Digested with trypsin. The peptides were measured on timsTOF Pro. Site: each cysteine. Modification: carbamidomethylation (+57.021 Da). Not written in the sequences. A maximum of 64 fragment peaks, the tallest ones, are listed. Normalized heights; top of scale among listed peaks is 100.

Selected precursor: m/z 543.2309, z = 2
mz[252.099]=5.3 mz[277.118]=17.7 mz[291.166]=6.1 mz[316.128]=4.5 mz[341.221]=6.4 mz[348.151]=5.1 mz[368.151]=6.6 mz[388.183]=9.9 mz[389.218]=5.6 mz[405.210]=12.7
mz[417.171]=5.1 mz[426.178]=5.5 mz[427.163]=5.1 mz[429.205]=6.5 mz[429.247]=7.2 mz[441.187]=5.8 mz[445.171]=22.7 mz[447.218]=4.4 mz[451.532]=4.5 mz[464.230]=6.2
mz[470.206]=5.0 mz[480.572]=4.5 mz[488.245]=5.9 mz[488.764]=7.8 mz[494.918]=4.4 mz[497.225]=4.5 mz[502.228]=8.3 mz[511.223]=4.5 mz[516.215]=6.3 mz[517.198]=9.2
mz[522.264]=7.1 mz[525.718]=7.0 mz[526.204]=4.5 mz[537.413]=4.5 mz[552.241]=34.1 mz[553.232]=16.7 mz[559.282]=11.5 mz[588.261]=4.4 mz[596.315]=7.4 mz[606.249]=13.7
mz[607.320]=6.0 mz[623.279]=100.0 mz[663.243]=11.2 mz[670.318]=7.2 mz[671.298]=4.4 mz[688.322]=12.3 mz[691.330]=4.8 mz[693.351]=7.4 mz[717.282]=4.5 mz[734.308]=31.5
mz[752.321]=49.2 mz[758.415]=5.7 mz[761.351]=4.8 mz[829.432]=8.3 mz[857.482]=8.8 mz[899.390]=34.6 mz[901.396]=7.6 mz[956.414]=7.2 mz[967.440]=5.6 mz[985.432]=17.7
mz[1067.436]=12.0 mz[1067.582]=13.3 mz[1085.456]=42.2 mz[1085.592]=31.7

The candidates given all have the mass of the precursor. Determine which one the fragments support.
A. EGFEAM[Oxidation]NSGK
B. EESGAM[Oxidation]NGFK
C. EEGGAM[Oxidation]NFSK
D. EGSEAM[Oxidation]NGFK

Candidate A: EGFEAM[Oxidation]NSGK. b and y ions that find a matching peak: 7 for A, 1 for B, 1 for C and 2 for D.

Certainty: 99%
Peak annotations: 291.166 [y3]; 405.210 [y4]; 552.241 [y5]; 623.279 [y6]; 752.321 [y7]; 899.390 [y8]; 956.414 [y9]; 388.183 [y4-NH3]; 488.245 [y5-CH4SO]; 559.282 [y6-CH4SO]; 606.249 [y6-NH3]; 688.322 [y7-CH4SO]; 734.308 [y7-H2O]; 368.151 [y7-NH3++]; 316.128 [b3-H2O]; 445.171 [b4-H2O]; 663.243 [b6-H2O]; 1085.456 [precursor]; 277.118 [int FE]; 348.151 [int FEA]